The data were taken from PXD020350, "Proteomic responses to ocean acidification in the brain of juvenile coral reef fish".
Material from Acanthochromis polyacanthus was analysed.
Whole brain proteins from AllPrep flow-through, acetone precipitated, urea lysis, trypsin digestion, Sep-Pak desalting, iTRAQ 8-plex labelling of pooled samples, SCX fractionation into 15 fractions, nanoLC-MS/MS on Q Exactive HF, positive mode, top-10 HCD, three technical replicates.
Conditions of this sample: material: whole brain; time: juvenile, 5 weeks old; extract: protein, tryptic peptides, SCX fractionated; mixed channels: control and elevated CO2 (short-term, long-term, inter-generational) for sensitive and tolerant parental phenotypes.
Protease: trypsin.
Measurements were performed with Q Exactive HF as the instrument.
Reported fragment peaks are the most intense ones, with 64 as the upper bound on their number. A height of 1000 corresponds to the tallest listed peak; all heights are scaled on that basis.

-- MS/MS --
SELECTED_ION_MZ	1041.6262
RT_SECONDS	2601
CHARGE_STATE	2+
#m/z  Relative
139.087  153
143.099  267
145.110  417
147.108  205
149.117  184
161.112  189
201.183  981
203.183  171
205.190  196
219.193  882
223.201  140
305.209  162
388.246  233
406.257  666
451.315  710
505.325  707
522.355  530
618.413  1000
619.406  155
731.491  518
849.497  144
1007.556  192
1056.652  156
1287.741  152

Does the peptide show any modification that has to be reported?
Yes. Reportable: an iTRAQ 8-plex tag on the N-terminus, oxidation on M5 and an iTRAQ 8-plex tag on K13.

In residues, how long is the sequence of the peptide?
Number of residues: 13.

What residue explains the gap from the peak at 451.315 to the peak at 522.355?
Difference 71.040, in line with alanine (A) (residue mass 71.037).

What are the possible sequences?
[iTRAQ8plex]-TVLIM[Oxidation]ELINNVAK[iTRAQ8plex] (firm)

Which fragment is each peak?
618.41 [b3]; 451.32 [y1]; 505.33 [b2]; 406.26 [b1]; 522.36 [y2]; 731.49 [b4]; 1007.56 [b6]; 305.21 [whole tag]; 1056.65 [b7-CH4SO]; 1287.74 [y9-CH4SO]; 849.50 [y5]

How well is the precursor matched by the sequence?
The mass error is -0.1 ppm, as the calculated m/z is 1041.6263.